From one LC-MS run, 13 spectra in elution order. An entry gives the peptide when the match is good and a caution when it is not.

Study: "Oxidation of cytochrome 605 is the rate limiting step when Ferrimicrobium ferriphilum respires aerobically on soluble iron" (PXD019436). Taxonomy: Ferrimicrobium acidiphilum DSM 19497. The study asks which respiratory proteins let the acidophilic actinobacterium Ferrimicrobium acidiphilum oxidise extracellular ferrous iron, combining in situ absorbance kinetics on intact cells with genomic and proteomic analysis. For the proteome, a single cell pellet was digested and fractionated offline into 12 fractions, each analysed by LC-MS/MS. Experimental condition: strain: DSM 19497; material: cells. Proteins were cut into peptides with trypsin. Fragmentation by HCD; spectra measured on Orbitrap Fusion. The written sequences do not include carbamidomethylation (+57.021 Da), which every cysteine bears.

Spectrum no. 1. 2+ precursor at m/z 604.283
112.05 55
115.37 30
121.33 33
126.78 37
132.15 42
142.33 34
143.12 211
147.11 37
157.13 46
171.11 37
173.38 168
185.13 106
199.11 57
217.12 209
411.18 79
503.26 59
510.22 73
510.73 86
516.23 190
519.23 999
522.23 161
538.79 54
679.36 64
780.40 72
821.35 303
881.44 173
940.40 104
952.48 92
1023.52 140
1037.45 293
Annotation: no ion series assigned
Rank 1: no confident match

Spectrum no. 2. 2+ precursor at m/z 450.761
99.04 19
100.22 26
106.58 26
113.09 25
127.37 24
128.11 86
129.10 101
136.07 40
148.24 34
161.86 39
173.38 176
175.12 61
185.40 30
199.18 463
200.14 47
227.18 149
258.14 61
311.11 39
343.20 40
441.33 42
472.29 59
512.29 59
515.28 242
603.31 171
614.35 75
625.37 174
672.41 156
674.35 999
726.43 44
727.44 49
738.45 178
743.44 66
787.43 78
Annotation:
mz,ion
175.12,y1
199.18,a2
227.18,b2
603.31,y5
674.35,y6
787.43,y7
Rank 1: LIAEELGR (tentative); alternatively LIAGLEER (doubtful)
Another sequence also explains some of the peaks.
Likely also present: KGTAPGLIVPVGDK/3 at m/z 451.27, with y5 515.28, y6 614.35, b7 625.37, y7 727.44, b8 738.45

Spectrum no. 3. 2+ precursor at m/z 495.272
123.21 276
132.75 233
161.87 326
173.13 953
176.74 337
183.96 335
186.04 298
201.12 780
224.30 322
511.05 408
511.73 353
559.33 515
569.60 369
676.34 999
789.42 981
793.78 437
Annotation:
mz,ion
173.13,a2
201.12,b2
676.34,y6
789.42,y7
Rank 1: SLLSNSVNR (leaning)

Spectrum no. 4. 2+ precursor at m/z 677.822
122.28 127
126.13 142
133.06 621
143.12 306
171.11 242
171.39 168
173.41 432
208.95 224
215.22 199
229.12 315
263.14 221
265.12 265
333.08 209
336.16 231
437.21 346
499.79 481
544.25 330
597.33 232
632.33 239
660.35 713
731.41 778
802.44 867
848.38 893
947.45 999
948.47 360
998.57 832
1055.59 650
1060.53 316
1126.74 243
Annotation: no ion series assigned
Rank 1: unknown

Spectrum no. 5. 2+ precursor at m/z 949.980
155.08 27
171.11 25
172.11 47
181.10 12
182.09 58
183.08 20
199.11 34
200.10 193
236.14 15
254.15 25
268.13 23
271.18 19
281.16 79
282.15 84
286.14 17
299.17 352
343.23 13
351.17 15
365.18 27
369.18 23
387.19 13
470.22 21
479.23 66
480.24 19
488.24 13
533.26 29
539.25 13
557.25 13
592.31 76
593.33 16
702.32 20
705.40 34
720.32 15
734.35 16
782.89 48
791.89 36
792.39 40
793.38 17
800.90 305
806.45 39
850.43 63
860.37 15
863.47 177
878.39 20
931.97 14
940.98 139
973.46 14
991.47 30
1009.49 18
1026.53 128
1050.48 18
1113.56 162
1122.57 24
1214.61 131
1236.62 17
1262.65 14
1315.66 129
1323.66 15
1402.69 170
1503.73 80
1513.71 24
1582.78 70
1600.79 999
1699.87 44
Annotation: no ion series assigned
Rank 1: none found

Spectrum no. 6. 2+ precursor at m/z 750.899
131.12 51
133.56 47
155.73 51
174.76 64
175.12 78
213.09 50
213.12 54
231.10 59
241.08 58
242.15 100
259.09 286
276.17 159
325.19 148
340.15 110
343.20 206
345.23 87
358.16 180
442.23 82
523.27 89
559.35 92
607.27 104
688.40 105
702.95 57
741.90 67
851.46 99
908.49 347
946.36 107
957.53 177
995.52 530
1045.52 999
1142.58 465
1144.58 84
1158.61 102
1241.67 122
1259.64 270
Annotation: no ion series assigned
Rank 1: no peptide assigned

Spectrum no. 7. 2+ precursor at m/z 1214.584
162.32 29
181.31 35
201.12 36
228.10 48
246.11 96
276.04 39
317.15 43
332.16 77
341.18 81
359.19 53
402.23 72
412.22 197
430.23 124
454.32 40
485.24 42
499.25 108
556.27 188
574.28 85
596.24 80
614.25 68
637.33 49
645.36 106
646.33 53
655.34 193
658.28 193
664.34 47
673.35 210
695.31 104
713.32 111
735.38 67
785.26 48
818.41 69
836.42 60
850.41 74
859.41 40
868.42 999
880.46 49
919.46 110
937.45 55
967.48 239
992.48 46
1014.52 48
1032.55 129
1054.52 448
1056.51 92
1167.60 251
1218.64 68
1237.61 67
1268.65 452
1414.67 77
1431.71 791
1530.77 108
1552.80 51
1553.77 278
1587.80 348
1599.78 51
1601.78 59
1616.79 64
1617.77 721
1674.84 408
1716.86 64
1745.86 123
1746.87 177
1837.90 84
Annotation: no ion series assigned
Rank 1: no peptide assigned

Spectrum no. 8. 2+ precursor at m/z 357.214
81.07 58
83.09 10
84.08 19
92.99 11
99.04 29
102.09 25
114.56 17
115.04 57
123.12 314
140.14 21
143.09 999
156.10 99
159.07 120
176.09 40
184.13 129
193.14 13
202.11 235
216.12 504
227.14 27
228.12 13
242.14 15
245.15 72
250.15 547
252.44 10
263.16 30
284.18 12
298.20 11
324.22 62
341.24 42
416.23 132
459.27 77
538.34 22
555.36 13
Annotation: no ion series assigned
Rank 1: no confident match

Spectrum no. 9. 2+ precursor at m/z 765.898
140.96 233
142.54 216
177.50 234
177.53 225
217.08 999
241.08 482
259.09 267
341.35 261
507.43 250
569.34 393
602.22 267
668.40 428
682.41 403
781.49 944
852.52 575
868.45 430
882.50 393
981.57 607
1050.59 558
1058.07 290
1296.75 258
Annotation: no ion series assigned
Rank 1: none found

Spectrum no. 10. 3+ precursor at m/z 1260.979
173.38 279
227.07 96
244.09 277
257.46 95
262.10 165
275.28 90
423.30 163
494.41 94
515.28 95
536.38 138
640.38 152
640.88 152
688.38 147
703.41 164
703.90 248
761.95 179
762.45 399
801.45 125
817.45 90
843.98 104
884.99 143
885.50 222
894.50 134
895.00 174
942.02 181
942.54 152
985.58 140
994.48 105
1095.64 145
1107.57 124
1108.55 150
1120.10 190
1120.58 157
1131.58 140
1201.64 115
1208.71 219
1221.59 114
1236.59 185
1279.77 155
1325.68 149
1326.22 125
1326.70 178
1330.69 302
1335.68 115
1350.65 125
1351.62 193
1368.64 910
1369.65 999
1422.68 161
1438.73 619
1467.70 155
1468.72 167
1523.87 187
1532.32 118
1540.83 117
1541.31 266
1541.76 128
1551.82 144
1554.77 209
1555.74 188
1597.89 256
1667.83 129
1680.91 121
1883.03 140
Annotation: no ion series assigned
Rank 1: no confident match

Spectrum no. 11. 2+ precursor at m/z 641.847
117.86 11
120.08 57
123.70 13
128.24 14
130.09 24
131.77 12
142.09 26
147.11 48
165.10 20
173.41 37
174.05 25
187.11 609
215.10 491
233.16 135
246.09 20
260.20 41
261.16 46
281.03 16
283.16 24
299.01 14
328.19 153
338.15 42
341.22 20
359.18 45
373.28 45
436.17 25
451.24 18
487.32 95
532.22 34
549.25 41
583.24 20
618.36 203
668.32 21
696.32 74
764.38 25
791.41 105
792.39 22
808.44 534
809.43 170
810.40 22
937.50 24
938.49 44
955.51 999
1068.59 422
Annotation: no ion series assigned
Rank 1: unassigned

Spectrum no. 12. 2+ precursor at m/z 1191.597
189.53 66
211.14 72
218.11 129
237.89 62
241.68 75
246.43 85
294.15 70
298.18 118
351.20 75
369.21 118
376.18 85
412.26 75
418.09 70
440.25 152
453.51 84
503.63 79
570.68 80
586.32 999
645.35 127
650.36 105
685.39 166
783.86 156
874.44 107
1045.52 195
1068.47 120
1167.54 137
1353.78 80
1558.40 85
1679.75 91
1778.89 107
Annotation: no ion series assigned
Rank 1: no reliable match

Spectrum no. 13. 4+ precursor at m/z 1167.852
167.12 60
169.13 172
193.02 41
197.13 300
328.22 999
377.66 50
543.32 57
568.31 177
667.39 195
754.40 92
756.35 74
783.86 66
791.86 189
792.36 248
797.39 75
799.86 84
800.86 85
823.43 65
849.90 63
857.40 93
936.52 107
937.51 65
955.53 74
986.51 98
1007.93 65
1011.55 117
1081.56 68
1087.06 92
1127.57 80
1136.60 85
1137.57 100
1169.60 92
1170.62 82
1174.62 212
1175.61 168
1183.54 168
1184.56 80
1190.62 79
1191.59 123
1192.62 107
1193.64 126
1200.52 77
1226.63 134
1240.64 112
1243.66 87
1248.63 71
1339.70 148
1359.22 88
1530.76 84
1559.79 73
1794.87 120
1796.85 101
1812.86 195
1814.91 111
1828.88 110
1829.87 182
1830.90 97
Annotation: no ion series assigned
Rank 1: no peptide assigned